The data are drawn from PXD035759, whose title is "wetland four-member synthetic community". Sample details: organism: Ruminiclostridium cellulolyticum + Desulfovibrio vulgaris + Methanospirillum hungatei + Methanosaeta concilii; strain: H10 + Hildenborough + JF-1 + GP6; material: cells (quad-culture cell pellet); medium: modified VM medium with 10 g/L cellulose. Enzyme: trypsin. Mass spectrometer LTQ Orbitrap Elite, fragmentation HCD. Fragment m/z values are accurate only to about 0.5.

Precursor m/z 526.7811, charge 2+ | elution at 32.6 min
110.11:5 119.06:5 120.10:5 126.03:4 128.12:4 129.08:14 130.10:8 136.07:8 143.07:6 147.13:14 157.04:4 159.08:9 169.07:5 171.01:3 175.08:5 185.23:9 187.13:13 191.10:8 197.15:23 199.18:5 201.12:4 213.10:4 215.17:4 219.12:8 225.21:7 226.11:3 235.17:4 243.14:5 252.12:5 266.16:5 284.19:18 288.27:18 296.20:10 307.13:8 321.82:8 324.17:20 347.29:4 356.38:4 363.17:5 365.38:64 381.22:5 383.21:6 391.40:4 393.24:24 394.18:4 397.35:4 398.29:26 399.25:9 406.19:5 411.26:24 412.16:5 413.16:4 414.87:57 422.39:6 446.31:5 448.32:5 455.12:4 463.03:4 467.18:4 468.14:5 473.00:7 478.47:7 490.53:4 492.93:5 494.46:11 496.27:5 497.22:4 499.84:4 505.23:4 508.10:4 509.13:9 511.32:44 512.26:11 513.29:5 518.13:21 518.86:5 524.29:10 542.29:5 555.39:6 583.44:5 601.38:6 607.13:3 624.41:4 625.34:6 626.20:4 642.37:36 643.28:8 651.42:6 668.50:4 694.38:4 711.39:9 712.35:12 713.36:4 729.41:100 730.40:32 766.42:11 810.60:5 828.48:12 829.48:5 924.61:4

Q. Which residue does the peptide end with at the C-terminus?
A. That is lysine (K).

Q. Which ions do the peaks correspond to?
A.
* 110.11 = H immonium
* 129.08 = y1-H2O
* 147.13 = y1
* 197.15 = a2
* 225.21 = b2
* 266.16 = y2-H2O
* 284.19 = y2
* 296.20 = a3
* 307.13 = b3-NH3
* 324.17 = b3
* 365.38 = y6++
* 381.22 = y3-NH3
* 393.24 = b4-H2O
* 398.29 = y3
* 399.25 = y3 isotope
* 411.26 = b4
* 412.16 = b4 isotope
* 414.87 = y7++
* 511.32 = y4
* 512.26 = y4 isotope
* 518.13 = prec-H2O++
* 524.29 = b5-H2O
* 542.29 = b5
* 625.34 = y5-NH3
* 642.37 = y5
* 643.28 = y5 isotope
* 711.39 = y6-H2O
* 712.35 = y6-NH3
* 713.36 = y6-NH3 isotope
* 729.41 = y6
* 730.40 = y6 isotope
* 828.48 = y7
* 829.48 = y7 isotope

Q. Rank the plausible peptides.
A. [Gln->pyro-Glu]-QIVSMLNHK
Est. probability: 99%
Competing matches: nothing close